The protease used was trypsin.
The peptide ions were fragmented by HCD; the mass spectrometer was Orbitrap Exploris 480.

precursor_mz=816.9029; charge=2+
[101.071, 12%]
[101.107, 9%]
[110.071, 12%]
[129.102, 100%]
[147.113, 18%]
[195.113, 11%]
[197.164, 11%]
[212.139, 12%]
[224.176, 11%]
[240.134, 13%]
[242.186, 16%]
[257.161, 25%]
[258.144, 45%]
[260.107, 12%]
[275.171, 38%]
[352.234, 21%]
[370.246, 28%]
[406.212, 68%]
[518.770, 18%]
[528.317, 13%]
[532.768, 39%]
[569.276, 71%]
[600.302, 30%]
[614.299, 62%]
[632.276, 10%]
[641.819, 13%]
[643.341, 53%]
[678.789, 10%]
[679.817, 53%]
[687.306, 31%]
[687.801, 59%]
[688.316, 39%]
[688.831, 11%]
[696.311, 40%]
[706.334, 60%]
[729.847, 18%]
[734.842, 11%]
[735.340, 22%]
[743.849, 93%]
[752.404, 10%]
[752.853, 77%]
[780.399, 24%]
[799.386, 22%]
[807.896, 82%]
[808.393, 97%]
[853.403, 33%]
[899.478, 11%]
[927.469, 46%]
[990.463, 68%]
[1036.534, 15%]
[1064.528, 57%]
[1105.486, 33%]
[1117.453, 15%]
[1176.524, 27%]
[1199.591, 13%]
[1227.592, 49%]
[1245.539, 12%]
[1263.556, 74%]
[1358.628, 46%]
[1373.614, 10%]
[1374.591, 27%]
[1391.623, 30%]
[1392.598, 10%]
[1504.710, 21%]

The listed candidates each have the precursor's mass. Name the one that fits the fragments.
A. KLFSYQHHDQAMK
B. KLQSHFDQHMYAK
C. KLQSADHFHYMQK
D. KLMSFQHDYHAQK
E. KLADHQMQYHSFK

Answer: C, KLQSADHFHYMQK.

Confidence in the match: 99%
Fragment matches:
129.102  y1-H2O
808.393  prec-NH3(2+)
743.849  b12(2+)
807.896  prec-H2O(2+)
752.853  y12(2+)
1263.556  y10
569.276  y4
990.463  y7
406.212  y3
614.299  b10(2+)
706.334  y5
687.801  y11-NH3(2+)
1064.528  b9
679.817  b11(2+)
643.341  b6
1227.592  b10
1358.628  b11
927.469  b8
258.144  y2-NH3
696.311  y11(2+)
532.768  b9(2+)
275.171  y2
1105.486  y8
853.403  y6
687.306  y11-H2O(2+)
1391.623  y11
370.246  b3
1176.524  y9
1374.591  y11-NH3
257.161  y2-H2O
780.399  b7
735.340  b12-NH3(2+)
1504.710  y12
352.234  b3-H2O
147.113  y1
242.186  b2
1036.534  a9
1199.591  a10
528.317  b5
260.107  internal-MQ
110.071  imm(H)
1245.539  y10-H2O
101.071  imm(Q)
899.478  a8
224.176  b2-H2O
734.842  b12-H2O(2+)
1373.614  y11-H2O
632.276  y10(2+)
752.404  a7
101.107  a1